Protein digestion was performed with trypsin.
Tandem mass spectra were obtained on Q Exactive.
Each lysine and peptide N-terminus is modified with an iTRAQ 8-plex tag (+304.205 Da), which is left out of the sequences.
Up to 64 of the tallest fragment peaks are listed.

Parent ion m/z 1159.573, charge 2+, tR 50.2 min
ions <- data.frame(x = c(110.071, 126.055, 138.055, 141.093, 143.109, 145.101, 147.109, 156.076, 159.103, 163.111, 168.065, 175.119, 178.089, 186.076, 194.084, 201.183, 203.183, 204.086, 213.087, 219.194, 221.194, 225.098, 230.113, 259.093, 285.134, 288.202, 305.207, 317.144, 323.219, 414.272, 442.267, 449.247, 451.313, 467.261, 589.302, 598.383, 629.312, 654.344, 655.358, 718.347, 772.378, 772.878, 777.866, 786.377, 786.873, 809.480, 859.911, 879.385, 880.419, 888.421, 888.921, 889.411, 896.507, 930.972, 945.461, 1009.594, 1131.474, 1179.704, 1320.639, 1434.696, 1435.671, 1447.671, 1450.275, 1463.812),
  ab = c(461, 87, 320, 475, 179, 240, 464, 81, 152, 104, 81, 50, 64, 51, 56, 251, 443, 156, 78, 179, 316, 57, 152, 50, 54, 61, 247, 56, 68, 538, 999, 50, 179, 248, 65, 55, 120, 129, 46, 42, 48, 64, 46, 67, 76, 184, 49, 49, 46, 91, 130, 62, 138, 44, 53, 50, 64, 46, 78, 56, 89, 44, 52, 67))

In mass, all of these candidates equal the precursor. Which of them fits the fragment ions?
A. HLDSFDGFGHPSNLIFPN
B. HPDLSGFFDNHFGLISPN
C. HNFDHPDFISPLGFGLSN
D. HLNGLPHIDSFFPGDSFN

Candidate B, HPDLSGFFDNHFGLISPN. b and y ion matches: 2 for A, 9 for B, 1 for C and 1 for D.

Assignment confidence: very strong, 99%
Annotation: 442.267 -> b1, 414.272 -> a1, 110.071 -> imm(H), 230.113 -> y2, 888.921 -> b13++ M+1, 654.344 -> b3, 888.421 -> b13++, 213.087 -> y2-NH3, 1320.639 -> b9, 786.873 -> b11++ M+1, 786.377 -> b11++, 1434.696 -> b10, 317.144 -> y3, 859.911 -> b12++, 777.866 -> b11-NH3++, 1447.671 -> y13-NH3